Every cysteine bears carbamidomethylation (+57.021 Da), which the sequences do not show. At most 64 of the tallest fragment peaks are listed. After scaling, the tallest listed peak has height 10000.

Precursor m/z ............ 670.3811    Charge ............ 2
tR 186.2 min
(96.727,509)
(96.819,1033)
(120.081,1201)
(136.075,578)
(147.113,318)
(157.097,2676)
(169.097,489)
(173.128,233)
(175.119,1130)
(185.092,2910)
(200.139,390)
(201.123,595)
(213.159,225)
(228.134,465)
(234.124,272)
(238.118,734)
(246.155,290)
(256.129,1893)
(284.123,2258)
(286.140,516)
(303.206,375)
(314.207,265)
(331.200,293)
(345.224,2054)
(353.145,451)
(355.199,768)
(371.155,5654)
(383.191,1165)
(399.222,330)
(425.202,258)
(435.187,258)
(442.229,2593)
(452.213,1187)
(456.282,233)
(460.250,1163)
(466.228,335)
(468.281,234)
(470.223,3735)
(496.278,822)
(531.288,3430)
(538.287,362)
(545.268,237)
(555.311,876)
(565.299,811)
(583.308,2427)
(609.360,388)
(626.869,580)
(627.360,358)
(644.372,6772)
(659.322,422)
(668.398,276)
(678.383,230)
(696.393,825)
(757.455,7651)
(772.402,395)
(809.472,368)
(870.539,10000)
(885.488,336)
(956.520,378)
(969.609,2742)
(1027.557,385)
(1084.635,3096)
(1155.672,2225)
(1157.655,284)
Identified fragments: y1 at 175.119, y2 at 246.155, y3 at 345.224, y4 at 460.250, y5 at 531.288, y6 at 644.372, y7 at 757.455, y8 at 870.539, y9 at 969.609, y10 at 1084.635, y11 at 1155.672, y12++ at 626.869, b2 at 185.092, b3 at 256.129, b4 at 371.155, b5 at 470.223, b6 at 583.308, b7 at 696.393, b8 at 809.472, b3-H2O at 238.118, b4-H2O at 353.145, b5-H2O at 452.213, b6-H2O at 565.299, b7-H2O at 678.383, a2 at 157.097, a3 at 228.134, a5 at 442.229, a6 at 555.311, a7 at 668.398, internal-PA at 169.097, internal-VL at 213.159, internal-PAD at 284.123, internal-ADV at 286.140, internal-PADV at 383.191, internal-ADVL at 399.222, internal-PADVL at 496.278, internal-PADVLI at 609.360
Best candidate: SPADVLILADVAR
Conf.: confident, 99%
Competing matches: none in contention
Modified residues: none
Molecular formula: C59H102N16O19
Error: -2.3 ppm
Bonds covered: 12 of 12
Observed mass: 1338.748 Da
Termini: one end was not made by the enzyme
Residues the ladder does not order: none

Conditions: Sample conditions: organism: Synechococcus; treatment: cyanophage infection. Proteolysis: trypsin. The fragmentation method was HCD, and the measurements were made on Q Exactive.